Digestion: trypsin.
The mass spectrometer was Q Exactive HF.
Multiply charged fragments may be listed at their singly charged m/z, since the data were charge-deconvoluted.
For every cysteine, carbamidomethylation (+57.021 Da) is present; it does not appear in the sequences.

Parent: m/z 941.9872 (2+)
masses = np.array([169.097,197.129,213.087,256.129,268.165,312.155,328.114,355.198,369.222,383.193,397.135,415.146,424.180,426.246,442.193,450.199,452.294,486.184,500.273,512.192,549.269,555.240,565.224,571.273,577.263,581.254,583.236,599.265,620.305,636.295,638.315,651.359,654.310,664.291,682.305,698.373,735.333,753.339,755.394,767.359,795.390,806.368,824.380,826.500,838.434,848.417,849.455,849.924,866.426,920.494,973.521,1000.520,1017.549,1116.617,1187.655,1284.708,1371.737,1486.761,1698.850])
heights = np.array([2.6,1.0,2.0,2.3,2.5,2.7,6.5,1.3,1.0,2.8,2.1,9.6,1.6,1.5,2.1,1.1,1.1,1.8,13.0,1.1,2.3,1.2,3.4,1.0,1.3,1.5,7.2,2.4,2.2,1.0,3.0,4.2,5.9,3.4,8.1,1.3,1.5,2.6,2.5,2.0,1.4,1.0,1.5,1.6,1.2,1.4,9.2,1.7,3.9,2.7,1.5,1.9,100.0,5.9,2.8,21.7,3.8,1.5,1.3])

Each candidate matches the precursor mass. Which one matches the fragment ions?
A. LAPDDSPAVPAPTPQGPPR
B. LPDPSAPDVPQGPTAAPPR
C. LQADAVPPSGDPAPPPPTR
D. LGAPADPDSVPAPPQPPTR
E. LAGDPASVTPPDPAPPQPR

Answer: A
Tally of matched b and y ions: 16 for A, 1 for B, 0 for C, 1 for D and 2 for E.

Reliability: 99%
Fragment assignments: 169.097 -> internal AP; 197.129 -> internal VP; 213.087 -> internal PD; 256.129 -> internal SPA; 268.165 -> internal PAV; 328.114 -> internal PDD; 355.198 -> internal SPAV; 369.222 -> y3; 415.146 -> internal PDDS; 426.246 -> y4; 500.273 -> y10-H2O++; 571.273 -> a6; 581.254 -> b6-H2O; 583.236 -> internal PDDSPA; 599.265 -> b6; 651.359 -> y6; 767.359 -> b8; 838.434 -> a9; 848.417 -> b9-H2O; 849.455 -> y8; 849.924 -> y17++; 866.426 -> b9; 920.494 -> y9; 1000.520 -> y10-NH3; 1017.549 -> y10; 1116.617 -> y11; 1187.655 -> y12; 1284.708 -> y13; 1371.737 -> y14; 1486.761 -> y15; 1698.850 -> y17